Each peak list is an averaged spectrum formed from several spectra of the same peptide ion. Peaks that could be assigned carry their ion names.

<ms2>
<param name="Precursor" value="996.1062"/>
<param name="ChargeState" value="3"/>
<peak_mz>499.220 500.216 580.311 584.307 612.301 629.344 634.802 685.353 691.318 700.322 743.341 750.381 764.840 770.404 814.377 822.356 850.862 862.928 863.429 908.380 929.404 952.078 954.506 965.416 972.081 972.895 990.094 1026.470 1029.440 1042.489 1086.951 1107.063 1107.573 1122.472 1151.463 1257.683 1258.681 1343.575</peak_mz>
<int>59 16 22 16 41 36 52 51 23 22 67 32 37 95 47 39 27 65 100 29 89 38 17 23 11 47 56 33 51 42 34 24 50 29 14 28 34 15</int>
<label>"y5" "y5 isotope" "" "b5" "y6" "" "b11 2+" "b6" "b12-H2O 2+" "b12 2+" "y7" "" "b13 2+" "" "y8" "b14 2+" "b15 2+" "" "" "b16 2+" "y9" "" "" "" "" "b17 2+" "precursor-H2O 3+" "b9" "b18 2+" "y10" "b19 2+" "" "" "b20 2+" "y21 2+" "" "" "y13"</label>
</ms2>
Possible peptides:
1) LRGEQTPDELEMEDGDEIDAMLHQTGG	very high
Stretches of unproven order: L1-Q5, P7-E9, L10-E11, H23-G27

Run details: The sample was prepared from Zea mays. For these spectra the fragmentation method was CID.